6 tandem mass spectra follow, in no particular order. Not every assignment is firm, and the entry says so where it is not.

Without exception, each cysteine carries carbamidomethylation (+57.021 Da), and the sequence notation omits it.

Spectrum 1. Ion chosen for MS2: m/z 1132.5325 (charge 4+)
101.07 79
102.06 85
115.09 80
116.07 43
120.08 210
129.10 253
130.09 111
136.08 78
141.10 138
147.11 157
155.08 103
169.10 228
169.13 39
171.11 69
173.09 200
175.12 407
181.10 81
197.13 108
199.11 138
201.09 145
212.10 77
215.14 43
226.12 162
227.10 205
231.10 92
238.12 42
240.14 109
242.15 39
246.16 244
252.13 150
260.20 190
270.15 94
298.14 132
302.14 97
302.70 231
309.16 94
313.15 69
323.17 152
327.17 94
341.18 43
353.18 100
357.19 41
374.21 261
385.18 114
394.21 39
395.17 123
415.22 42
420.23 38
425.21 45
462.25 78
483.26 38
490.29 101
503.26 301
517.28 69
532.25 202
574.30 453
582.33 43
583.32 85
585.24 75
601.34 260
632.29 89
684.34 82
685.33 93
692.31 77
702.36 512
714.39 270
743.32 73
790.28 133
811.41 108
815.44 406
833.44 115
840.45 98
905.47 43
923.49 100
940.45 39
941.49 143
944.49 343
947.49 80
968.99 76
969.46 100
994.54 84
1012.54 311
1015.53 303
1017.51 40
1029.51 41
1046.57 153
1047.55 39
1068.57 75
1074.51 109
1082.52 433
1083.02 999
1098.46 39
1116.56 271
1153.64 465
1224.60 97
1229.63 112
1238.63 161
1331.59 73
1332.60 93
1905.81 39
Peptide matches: unidentified

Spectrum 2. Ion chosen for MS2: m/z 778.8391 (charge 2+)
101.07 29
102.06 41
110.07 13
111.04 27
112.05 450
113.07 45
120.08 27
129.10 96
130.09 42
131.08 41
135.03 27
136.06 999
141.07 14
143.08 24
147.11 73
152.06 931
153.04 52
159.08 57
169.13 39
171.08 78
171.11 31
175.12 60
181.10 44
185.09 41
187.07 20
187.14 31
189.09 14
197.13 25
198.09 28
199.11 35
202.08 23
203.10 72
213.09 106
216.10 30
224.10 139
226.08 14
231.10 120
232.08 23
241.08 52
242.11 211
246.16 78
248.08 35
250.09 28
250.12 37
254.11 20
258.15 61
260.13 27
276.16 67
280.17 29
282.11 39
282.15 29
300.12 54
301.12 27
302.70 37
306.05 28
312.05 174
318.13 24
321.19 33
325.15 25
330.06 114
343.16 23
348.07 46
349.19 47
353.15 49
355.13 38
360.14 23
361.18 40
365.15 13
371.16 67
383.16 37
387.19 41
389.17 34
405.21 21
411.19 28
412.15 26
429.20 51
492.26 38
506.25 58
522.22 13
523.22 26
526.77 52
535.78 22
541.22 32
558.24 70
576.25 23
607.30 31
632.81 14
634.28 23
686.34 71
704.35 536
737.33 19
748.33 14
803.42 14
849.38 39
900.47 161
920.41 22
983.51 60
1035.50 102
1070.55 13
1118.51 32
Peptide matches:
1. ASTEST(ph)PVPTTEEK (95%)
Theoretical neutral mass: 1555.6655 Da; Backbone bonds with an ion: 11 of 13
Assigned peaks: 147.11 y1 | 276.16 y2 | 405.21 y3 | 506.25 y4 | 607.30 y5 | 704.35 y6 | 803.42 y7 | 900.47 y8 | 159.08 b2 | 260.13 b3 | 389.17 b4 | 129.10 y1-H2O | 130.09 y1-NH3 | 258.15 y2-H2O | 387.19 y3-H2O | 686.34 y6-H2O | 983.51 y9-H3PO4 | 492.26 y9-H3PO4++ | 1070.55 y10-H3PO4 | 535.78 y10-H3PO4++ | 576.25 y10-NH3++ | 141.07 b2-H2O | 242.11 b3-H2O | 371.16 b4-H2O | 131.08 a2 | 300.12 STE-H2O internal | 318.13 STE internal | 360.14 TEE internal | 429.20 PTTE internal | 558.24 PTTEE internal | 102.06 imm. E

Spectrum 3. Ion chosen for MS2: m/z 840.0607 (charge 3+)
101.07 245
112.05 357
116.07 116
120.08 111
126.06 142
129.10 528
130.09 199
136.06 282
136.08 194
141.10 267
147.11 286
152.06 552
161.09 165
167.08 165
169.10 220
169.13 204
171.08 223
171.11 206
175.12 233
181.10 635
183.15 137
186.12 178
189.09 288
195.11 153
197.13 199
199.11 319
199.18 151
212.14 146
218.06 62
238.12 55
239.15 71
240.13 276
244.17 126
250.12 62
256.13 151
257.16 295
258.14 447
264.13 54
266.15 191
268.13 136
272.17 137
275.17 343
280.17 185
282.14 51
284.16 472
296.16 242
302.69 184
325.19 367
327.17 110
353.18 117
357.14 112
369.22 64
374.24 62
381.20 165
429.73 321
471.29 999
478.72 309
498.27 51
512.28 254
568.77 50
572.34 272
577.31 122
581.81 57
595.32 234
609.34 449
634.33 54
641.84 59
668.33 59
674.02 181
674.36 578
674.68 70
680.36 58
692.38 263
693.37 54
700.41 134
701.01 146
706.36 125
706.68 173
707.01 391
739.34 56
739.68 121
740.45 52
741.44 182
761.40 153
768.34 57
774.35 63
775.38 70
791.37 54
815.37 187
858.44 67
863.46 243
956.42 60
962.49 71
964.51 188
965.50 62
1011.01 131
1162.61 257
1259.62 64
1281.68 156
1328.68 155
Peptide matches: none found

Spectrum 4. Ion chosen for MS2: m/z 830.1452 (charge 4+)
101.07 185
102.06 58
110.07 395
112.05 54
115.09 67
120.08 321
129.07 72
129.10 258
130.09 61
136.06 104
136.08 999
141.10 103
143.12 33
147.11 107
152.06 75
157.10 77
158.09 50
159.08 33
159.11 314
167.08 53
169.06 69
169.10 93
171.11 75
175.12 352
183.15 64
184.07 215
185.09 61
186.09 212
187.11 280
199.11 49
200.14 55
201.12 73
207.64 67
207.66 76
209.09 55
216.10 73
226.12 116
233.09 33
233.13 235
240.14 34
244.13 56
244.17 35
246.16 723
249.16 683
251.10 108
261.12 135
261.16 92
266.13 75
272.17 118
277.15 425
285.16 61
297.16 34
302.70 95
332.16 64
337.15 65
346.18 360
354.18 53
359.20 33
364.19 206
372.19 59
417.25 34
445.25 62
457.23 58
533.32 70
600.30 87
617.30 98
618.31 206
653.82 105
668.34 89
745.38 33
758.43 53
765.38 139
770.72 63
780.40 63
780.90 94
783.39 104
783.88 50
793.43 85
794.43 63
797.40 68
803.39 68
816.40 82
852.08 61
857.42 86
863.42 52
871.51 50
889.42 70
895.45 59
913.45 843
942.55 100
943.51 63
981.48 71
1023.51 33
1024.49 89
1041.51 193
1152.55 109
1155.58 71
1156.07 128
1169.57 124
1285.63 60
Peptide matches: unidentified

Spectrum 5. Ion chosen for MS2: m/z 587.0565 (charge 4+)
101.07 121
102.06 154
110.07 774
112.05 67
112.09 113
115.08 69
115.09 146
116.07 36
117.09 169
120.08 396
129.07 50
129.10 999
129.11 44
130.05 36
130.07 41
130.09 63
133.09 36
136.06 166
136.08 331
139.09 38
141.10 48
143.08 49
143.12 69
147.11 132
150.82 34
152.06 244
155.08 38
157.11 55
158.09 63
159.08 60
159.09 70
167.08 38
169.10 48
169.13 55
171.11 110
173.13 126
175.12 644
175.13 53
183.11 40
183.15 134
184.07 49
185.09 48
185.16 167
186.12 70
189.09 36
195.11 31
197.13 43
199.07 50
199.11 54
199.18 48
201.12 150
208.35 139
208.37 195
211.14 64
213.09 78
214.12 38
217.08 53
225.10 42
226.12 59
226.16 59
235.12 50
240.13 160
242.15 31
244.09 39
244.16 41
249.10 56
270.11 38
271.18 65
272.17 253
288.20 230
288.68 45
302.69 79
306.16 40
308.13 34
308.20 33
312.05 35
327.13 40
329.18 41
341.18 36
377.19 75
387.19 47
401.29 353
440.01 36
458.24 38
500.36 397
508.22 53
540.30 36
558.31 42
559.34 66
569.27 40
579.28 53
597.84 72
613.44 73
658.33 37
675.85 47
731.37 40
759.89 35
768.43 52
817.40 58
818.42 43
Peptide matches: no peptide assigned

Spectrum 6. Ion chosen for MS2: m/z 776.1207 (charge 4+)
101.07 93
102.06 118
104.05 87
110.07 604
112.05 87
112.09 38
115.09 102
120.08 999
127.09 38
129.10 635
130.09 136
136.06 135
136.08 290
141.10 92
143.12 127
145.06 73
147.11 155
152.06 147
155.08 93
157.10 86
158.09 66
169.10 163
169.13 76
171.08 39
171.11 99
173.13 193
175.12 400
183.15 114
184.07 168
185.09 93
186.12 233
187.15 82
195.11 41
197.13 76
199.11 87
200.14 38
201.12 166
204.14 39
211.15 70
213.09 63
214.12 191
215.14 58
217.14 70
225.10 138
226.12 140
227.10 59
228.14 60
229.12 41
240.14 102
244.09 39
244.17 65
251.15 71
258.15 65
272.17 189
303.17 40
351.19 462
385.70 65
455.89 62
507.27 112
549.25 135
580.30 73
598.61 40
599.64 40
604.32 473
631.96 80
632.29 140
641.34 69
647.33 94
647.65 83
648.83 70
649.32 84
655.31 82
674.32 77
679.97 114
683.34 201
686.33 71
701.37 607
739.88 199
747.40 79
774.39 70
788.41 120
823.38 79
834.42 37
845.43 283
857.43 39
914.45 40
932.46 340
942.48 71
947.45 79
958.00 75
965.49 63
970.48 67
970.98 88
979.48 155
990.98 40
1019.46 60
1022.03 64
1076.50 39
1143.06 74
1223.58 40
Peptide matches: none found

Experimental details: This sample is of Neurospora crassa origin. For these measurements the instrument was Q Exactive.